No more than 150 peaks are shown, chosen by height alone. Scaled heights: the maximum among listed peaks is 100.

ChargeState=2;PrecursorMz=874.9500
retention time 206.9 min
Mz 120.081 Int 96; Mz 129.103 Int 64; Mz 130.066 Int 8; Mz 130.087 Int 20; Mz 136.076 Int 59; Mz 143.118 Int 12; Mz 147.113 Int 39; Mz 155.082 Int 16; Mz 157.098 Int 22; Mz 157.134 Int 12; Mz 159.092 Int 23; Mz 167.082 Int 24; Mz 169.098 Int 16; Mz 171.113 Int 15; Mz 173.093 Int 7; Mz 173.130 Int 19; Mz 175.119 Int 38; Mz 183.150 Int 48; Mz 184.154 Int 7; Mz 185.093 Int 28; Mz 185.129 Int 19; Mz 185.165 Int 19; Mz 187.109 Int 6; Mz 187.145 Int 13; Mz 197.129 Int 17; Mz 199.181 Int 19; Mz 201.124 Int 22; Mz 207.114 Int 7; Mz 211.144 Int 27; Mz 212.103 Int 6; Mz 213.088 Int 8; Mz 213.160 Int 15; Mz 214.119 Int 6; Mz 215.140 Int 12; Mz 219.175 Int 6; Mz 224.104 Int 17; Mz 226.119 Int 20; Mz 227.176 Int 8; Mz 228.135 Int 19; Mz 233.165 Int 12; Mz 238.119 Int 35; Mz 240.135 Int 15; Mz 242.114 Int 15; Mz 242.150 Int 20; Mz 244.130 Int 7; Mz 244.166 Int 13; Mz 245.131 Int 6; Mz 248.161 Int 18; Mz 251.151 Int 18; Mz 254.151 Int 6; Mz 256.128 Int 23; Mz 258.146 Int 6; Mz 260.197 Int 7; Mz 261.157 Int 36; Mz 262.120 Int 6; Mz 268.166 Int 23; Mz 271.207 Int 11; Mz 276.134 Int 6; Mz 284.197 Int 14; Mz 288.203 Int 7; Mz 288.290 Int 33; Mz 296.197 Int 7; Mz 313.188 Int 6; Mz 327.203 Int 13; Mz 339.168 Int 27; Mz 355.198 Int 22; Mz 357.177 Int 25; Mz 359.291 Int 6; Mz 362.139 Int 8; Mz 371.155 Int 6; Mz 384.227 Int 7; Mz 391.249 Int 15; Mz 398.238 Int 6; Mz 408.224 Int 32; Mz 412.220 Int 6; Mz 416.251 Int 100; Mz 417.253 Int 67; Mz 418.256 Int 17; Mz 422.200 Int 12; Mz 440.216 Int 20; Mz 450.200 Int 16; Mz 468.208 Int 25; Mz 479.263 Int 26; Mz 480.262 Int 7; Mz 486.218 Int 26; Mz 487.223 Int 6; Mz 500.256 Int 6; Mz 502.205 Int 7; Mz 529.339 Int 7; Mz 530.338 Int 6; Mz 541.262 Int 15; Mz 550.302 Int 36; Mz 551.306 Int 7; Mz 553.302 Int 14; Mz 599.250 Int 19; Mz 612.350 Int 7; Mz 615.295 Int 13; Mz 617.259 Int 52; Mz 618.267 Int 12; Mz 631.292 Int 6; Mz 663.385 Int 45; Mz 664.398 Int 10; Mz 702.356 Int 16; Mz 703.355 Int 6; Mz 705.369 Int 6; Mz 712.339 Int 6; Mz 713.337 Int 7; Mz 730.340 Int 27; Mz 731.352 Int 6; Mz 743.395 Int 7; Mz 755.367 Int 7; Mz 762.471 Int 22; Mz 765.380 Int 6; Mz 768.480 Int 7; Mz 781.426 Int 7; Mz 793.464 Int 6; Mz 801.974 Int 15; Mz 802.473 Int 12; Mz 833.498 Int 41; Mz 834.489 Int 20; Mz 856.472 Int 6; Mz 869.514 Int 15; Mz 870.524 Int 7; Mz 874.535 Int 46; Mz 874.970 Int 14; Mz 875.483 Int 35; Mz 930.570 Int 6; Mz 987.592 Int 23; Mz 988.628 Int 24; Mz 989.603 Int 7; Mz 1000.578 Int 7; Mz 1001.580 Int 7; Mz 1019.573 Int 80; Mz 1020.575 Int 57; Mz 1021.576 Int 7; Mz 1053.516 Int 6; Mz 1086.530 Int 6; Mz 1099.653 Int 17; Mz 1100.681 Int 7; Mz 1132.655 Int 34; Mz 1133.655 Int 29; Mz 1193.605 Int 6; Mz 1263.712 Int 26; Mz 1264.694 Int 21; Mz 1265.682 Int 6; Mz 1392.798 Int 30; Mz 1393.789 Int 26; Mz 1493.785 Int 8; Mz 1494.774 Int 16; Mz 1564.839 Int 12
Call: PSATEMIWAVLAAFNK
Confidence: 90%
PTMs: none; Calculated mass: 1747.8967 Da; Precursor error: -6.4 ppm; Explained intensity: 46%; Backbone bonds with an ion: 13 of 15; Neutral mass: 1747.885 Da
Labelled peaks: 120.081 F immonium, 129.103 y1-18, 130.087 y1-17, 143.118 internal AV-28, 147.113 y1, 155.082 internal AT-18, 157.098 a2, 157.134 internal LA-28, 159.092 W immonium, 167.082 b2-18, 171.113 internal AV, 173.093 internal AT, 185.093 b2, 185.129 internal LA, 185.165 internal VL-28, 213.160 internal VL, 228.135 a3, 238.119 b3-18, 244.130 y2-17, 245.131 internal MI, 256.128 b3, 261.157 y2, 262.120 internal FN, 284.197 internal AVL, 339.168 b4-18, 357.177 b4, 362.139 internal TEM, 408.224 y3, 468.208 b5-18, 479.263 y4, 486.218 b5, 487.223 b5 isotope, 550.302 y5, 551.306 y5 isotope, 599.250 b6-18, 617.259 b6, 618.267 b6 isotope, 663.385 y6, 702.356 a7, 703.355 a7 isotope, 712.339 b7-18, 730.340 b7, 833.498 y8, 1019.573 y9, 1020.575 y9 isotope, 1021.576 y9 2nd isotope, 1086.530 b10, 1132.655 y10, 1133.655 y10 isotope, 1263.712 y11, 1493.785 y13, 1564.839 y14

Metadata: The sample was prepared from Homo sapiens. Recorded for this sample: run type: fraction series; strain: HEK293; material: cells; dose: 250 µg peptide; fraction: 05. Proteolysis: trypsin. The experiment used HCD for fragmentation.